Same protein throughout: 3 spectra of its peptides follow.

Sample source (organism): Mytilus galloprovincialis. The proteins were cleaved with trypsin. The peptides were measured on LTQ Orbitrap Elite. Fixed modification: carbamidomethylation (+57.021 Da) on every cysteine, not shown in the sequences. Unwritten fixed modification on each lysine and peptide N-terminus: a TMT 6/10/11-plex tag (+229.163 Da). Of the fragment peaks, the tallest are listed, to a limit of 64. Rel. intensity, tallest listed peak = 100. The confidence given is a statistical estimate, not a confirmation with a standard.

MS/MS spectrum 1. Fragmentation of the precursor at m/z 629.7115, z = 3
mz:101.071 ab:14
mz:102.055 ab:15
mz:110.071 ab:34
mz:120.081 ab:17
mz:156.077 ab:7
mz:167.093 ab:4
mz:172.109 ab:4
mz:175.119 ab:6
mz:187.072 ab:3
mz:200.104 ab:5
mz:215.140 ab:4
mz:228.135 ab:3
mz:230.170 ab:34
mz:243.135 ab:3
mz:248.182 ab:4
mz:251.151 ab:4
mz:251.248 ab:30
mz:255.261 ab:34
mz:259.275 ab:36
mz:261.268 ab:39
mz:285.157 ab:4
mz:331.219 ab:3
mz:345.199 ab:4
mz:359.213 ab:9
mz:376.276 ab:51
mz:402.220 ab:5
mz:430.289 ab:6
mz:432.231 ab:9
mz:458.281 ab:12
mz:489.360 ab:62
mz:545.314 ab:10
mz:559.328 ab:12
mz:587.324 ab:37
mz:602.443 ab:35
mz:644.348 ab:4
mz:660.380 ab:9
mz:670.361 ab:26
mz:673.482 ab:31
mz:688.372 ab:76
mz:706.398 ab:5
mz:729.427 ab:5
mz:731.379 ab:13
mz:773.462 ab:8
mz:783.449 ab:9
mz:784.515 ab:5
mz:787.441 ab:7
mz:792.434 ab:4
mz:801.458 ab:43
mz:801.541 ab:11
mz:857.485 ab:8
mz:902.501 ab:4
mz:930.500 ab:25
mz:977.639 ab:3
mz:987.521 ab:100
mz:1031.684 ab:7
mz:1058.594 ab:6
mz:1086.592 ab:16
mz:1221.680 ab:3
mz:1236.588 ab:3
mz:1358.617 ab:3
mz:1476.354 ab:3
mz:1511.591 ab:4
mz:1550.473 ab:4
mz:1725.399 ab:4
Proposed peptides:
1. EVETIEGVQALLK - 0.99
Explained peaks: imm(Q) at 101.07 | imm(E) at 102.06 | internal QA-CO at 172.11 | internal EG at 187.07 | internal QA at 200.10 | internal TI at 215.14 | internal VQ at 228.14 | intact tag at 230.17 | internal IE at 243.14 | internal GVQ at 285.16 | a1 at 331.22 | b1 at 359.21 | y1 at 376.28 | a2 at 430.29 | b2 at 458.28 | y2 at 489.36 | a3 at 559.33 | b3 at 587.32 | y3 at 602.44 | a4 at 660.38 | b4-H2O at 670.36 | y4 at 673.48 | b4 at 688.37 | a5 at 773.46 | b5-H2O at 783.45 | y5-NH3 at 784.52 | b5 at 801.46 | y5 at 801.54 | a6 at 902.50 | b6 at 930.50 | b7 at 987.52 | a8 at 1058.59 | b8 at 1086.59

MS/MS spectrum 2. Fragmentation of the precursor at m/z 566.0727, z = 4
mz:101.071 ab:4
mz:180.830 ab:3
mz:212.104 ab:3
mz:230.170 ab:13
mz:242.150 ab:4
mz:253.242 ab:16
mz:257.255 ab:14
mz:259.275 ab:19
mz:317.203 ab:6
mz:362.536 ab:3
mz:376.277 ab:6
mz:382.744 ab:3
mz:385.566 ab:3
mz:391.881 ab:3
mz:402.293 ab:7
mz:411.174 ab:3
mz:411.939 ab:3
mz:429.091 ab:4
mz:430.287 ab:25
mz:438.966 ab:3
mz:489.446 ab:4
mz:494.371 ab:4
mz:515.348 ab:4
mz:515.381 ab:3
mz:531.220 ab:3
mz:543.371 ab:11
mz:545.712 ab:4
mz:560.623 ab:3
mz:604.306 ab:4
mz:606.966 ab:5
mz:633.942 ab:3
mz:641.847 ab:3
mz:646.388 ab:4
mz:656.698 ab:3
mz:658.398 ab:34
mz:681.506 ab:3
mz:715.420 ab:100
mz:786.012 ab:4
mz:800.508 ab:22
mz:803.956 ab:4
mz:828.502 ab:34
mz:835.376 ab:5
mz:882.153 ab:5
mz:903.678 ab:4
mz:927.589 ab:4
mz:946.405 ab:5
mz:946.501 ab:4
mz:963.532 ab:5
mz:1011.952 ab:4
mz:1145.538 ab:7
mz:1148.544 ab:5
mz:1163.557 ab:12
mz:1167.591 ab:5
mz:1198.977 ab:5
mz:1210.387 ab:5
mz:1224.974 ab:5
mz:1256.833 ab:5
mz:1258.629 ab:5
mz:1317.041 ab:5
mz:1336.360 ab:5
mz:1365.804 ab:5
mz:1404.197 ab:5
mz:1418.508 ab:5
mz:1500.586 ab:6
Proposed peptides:
1. SLIDGILQQTANDMRK - 0.99
Explained peaks: imm(Q) at 101.07 | intact tag at 230.17 | internal LQ at 242.15 | b1 at 317.20 | y1 at 376.28 | a2 at 402.29 | b2 at 430.29 | y2-NH3 at 515.35 | a3 at 515.38 | b3 at 543.37 | y3-NH3 at 646.39 | b4 at 658.40 | b5 at 715.42 | a6 at 800.51 | b6 at 828.50 | y6-NH3 at 946.50 | y6 at 963.53

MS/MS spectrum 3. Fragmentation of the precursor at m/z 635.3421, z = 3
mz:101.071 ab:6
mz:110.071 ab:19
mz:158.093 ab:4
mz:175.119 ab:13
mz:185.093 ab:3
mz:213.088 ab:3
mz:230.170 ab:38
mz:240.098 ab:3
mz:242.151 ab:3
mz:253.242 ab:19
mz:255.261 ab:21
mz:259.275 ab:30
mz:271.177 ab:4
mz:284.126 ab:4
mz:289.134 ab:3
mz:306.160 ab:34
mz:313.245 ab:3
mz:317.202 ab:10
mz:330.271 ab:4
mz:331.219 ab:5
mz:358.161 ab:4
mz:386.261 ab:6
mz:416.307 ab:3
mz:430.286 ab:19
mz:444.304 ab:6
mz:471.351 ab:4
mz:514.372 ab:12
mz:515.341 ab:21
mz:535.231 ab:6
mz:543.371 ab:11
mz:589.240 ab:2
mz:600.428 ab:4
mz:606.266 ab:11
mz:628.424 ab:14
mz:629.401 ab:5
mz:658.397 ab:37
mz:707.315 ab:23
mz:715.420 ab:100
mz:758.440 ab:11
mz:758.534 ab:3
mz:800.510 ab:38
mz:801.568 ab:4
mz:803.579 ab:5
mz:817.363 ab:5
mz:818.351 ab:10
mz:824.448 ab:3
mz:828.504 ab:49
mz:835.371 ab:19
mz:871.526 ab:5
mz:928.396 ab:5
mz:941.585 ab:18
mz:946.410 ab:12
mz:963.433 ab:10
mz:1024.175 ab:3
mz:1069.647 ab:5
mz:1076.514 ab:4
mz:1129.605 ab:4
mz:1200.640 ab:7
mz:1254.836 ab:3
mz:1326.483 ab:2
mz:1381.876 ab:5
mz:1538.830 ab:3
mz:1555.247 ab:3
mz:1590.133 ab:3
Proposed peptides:
1. SLIDGILQQTANDMR - 0.99
Explained peaks: imm(Q) at 101.07 | y1-NH3 at 158.09 | y1 at 175.12 | intact tag at 230.17 | internal LQ at 242.15 | y2-NH3 at 289.13 | y2 at 306.16 | b1 at 317.20 | b2 at 430.29 | y4 at 535.23 | b3 at 543.37 | y5-NH3 at 589.24 | y5 at 606.27 | b4 at 658.40 | y6 at 707.32 | b5 at 715.42 | a6 at 800.51 | y7-H2O at 817.36 | y7-NH3 at 818.35 | b6 at 828.50 | y7 at 835.37 | b7 at 941.59 | y8-NH3 at 946.41 | y8 at 963.43 | b8 at 1069.65 | y9 at 1076.51

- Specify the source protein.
  Tektin (MGAL_10B025588, A0A8B6GPN2).

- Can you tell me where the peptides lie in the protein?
  EVETIEGVQALLK (139-151), SLIDGILQQTANDMR (240-254), SLIDGILQQTANDMRK (240-255).

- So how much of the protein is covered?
  7% of the protein: 29 of 402 residues.